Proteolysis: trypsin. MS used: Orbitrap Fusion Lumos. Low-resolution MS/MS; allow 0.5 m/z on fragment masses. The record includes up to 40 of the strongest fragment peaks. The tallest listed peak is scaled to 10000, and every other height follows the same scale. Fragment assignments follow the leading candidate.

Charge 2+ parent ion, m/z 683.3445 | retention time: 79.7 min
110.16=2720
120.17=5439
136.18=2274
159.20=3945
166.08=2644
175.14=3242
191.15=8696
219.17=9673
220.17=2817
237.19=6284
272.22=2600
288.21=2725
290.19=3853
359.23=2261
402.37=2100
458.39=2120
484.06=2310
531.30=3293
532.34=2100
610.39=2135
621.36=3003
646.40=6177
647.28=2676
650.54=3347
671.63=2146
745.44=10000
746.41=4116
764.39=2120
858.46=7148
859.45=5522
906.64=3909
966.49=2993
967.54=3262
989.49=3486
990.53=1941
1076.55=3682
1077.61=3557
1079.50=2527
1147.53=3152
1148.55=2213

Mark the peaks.
175.14 y1 +R
402.37 y3 +IN
531.30 y4 +E
646.40 y5 +D
745.44 y6 +V
858.46 y7 +L
989.49 y8 +M
1076.55 y9 +S
1147.53 y10 +A
219.17 b2 +AF
290.19 b3 +A
621.36 b6 +SML
359.23 b4-H2O
191.15 a2
272.22 b3-H2O or y2-NH3
120.17 Imm-F
647.28 y5 13C
746.41 y6 13C
990.53 y8 13C
1148.55 y10 13C

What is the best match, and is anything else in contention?
#1 AFASMLVDEINR (0.99)

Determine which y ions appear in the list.
y1, y3, y4, y5, y6, y7, y8, y9 and y10.

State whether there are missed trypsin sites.
None were missed.

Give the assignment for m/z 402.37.
m/z 402.37 = y3; the last 3 residues (INR), charge 1+.